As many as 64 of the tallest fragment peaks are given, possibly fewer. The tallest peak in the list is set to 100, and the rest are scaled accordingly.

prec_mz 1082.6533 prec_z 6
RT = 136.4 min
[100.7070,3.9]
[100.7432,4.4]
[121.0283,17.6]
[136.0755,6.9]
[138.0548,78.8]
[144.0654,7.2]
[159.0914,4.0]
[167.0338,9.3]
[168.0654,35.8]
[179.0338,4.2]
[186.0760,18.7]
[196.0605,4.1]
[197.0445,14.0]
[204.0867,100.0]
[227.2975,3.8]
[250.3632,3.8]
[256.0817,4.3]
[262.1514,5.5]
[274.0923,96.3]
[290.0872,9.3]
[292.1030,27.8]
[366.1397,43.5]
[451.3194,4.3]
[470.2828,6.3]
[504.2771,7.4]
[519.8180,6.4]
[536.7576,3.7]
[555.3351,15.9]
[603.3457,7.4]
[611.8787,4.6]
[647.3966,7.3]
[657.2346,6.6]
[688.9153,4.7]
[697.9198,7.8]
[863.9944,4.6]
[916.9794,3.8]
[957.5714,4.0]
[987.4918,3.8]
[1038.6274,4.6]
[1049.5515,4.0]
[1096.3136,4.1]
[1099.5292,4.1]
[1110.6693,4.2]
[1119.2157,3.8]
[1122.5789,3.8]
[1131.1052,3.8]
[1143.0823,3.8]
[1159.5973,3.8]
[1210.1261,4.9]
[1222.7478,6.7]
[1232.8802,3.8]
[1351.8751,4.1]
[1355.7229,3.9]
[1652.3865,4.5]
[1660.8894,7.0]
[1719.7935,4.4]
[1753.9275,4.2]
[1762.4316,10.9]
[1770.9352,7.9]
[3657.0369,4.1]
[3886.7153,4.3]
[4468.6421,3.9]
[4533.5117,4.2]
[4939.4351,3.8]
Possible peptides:
- [TMTpro]-VVHAVEVALATFNAESNGSYLQLVEISR with an N-glycan of about 3170 Da, composition not settled (90%)
Measured neutral mass: 6489.876 Da
Peaks accounted for:
- 136.0755: imm(Y)
- 138.0548: oxonium HexNAc fragment
- 144.0654: oxonium HexNAc fragment
- 168.0654: oxonium HexNAc-2H2O
- 186.0760: oxonium HexNAc-H2O
- 204.0867: oxonium HexNAc
- 262.1514: y(2)
- 274.0923: oxonium NeuAc-H2O
- 292.1030: oxonium NeuAc
- 366.1397: oxonium HexHexNAc
- 470.2828: b(6)++
- 504.2771: y(4)
- 519.8180: b(7)++
- 555.3351: b(8)++
- 603.3457: y(5)
- 611.8787: b(9)++
- 647.3966: b(10)++
- 657.2346: oxonium HexHexNAcNeuAc
- 688.9153: b(11)-H2O++
- 697.9198: b(11)++
- 863.9944: b(14)++
- 957.5714: y(8)
- 1038.6274: b(7)
- 1222.7478: b(9)
- 1660.8894: Y0++
- 1762.4316: Y1++

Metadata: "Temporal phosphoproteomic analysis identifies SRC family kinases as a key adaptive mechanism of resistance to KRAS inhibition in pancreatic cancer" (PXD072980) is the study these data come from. The origin of the sample is Homo sapiens. Recorded for this sample: strain: Panc 04.03; material: pancreatic cancer cells. Protease used: trypsin. Fragmentation: HCD; instrument: Orbitrap Exploris 480.